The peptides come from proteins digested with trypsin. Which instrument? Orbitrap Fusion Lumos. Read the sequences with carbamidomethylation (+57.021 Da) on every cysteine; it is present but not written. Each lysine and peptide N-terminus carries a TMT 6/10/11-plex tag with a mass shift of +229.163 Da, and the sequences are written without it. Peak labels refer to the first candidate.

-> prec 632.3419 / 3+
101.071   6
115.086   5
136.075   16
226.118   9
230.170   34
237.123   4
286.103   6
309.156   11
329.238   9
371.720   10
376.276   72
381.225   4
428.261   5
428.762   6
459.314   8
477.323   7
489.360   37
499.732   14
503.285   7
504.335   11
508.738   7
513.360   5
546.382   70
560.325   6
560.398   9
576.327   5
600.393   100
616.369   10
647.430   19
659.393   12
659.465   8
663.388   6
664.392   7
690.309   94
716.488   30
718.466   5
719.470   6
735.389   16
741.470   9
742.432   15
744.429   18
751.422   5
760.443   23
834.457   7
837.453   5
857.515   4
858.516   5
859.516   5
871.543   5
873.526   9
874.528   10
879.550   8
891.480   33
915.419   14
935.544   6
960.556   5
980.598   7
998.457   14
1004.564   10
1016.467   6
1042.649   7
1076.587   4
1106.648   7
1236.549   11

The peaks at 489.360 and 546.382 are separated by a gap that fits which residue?
A gap of 57.022 fits glycine (G), residue mass 57.021.

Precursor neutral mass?
M = (m/z − 1.00728) × 3 = 1894.004 Da.

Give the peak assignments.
{"b4+": 690.309, "y1+": 376.276, "y3+": 546.382, "y2+": 489.360, "cleaved tag": 230.170, "y5+": 716.488, "immonium Y": 136.075, "b6+": 915.419, "b7-H2O+": 998.457, "b9+": 1236.549, "PQ internal": 226.118, "y6+": 879.550, "y4+": 659.465, "y7+": 980.598, "immonium Q": 101.071, "b7+": 1016.467}

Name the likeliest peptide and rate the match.
ANCDPQTYGIGLK
Reliability: confident
Likely interfering peptide: CLLQIQASSGETK, charge 3, m/z 631.69; its peaks: y2+ 477.323, b2+ 503.285, b3+ 616.369, y4+ 663.388, b4+ 744.429, y6+ 837.453, b5+ 857.515